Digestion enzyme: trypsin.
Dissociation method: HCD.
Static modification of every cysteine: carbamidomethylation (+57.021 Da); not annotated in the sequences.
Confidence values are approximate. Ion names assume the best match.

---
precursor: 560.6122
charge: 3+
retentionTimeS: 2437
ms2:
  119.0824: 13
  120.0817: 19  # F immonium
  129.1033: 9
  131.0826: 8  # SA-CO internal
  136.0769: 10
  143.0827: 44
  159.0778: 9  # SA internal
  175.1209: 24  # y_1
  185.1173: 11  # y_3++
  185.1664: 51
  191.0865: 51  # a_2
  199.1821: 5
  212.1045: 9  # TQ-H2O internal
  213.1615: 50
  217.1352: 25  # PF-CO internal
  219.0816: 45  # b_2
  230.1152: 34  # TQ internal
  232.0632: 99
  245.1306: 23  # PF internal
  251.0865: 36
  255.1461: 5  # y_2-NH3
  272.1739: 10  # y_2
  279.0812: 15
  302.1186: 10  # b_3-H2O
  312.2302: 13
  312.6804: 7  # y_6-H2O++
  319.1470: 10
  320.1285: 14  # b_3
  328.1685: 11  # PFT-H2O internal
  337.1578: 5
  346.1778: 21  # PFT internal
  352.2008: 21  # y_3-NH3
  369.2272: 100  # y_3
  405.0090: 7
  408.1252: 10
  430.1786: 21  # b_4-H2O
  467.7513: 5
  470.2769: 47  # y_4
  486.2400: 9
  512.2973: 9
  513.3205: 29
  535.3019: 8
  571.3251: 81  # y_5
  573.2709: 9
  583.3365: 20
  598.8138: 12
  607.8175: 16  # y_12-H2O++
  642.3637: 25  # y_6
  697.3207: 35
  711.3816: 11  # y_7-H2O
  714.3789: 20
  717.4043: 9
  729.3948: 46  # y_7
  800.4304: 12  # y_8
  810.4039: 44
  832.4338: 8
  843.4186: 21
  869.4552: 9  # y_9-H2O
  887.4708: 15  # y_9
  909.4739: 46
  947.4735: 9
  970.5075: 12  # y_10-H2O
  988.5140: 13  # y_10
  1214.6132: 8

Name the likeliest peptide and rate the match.
SMTQPFTSASATTPPR (near certain, 99%)

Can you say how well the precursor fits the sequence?
The error is +9.7 ppm relative to the theoretical m/z of 560.6068.

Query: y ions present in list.
y1, y2, y3, y4, y5, y6, y7, y8, y9 and y10.